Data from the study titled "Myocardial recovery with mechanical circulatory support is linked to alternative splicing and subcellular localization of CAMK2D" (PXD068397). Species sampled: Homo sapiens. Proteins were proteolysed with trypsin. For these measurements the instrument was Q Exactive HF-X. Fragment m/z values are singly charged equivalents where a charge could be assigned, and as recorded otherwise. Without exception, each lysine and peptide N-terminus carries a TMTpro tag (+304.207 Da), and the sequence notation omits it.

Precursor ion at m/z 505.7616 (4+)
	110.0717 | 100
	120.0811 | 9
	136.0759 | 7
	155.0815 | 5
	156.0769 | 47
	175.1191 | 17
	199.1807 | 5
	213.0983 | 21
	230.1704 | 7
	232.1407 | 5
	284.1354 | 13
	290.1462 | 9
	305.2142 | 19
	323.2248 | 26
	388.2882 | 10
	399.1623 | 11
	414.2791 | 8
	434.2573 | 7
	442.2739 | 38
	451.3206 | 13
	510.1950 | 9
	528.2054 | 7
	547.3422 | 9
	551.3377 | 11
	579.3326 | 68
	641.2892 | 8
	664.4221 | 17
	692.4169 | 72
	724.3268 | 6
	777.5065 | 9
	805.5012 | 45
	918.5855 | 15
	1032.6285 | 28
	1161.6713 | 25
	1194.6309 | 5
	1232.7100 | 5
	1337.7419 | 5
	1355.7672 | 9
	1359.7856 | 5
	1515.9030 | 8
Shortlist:
- HHLIINEAM[Oxidation]LEDAGH | 99%
Modified residues: oxidation on M9; Bond coverage: 14 of 14; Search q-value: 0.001; Precursor neutral mass: 2019.017 Da; Peptide ends: one end was not made by the enzyme
Explained peaks: 110.0717 -> immonium H; 156.0769 -> y1; 213.0983 -> y2; 284.1354 -> y3; 305.2142 -> whole tag; 399.1623 -> y4; 414.2791 -> a1; 442.2739 -> b1; 510.1950 -> y5-H2O; 528.2054 -> y5; 551.3377 -> a2; 579.3326 -> b2; 641.2892 -> y6; 664.4221 -> a3; 692.4169 -> b3; 724.3268 -> y7-CH4SO; 777.5065 -> a4; 805.5012 -> b4; 918.5855 -> b5; 1032.6285 -> b6; 1161.6713 -> b7; 1232.7100 -> b8